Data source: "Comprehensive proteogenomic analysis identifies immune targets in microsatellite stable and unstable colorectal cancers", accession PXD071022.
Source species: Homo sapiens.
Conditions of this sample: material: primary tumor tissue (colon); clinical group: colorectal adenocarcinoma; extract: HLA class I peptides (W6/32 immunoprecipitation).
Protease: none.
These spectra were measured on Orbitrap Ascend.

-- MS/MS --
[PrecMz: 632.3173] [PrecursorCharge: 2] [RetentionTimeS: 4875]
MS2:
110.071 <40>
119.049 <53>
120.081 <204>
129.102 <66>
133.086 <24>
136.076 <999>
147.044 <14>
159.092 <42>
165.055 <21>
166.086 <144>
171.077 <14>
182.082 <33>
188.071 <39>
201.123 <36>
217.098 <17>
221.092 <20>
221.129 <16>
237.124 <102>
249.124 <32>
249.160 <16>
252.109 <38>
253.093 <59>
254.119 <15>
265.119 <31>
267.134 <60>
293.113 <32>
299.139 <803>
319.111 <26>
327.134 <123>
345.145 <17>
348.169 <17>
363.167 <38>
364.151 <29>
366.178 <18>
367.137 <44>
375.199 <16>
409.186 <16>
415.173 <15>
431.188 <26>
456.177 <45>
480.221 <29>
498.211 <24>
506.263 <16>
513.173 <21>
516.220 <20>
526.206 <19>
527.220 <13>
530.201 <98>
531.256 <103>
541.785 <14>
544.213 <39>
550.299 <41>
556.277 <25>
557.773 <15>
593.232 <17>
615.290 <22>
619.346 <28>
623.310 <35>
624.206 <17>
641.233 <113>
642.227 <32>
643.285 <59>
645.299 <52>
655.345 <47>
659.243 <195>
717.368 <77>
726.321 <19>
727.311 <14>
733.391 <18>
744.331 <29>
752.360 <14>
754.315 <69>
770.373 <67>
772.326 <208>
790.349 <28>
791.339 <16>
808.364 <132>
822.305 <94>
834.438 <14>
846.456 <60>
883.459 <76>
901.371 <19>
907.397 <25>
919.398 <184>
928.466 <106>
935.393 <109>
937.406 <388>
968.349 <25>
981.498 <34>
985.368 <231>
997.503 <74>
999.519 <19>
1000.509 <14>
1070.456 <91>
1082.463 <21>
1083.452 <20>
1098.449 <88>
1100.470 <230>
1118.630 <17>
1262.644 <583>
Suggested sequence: TYKYVDINTF
Estimated probability: 0.99
Molecular formula: C60H86N12O18
Calculated monoisotopic mass: 1262.6183 Da
Backbone bonds with an ion: 7 of 9
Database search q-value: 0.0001
Source protein: Macrophage metalloelastase (MMP12, P39900)
Identified fragments: 120.081 -> immonium F, 136.076 -> immonium Y, 166.086 -> y1+, 237.124 -> a2+, 249.124 -> y2-H2O+, 265.119 -> b2+, 267.134 -> y2+, 363.167 -> y3-H2O+, 364.151 -> y3-NH3+, 375.199 -> b3-H2O+, 506.263 -> KYVD internal, 556.277 -> b4+, 623.310 -> precursor-H2O++, 655.345 -> b5+, 752.360 -> b6-H2O+, 770.373 -> b6+, 883.459 -> b7+, 981.498 -> y8-H2O+, 997.503 -> b8+, 999.519 -> y8+
Likely interfering peptide: YYEYNHDLF, charge 2, m/z 632.27; its peaks: 327.134 -> b2+, 456.177 -> b3+, 531.256 -> y4+, 645.299 -> y5+, 808.364 -> y6+, 937.406 -> y7+, 985.368 -> b7+, 1098.449 -> b8+, 1100.470 -> y8+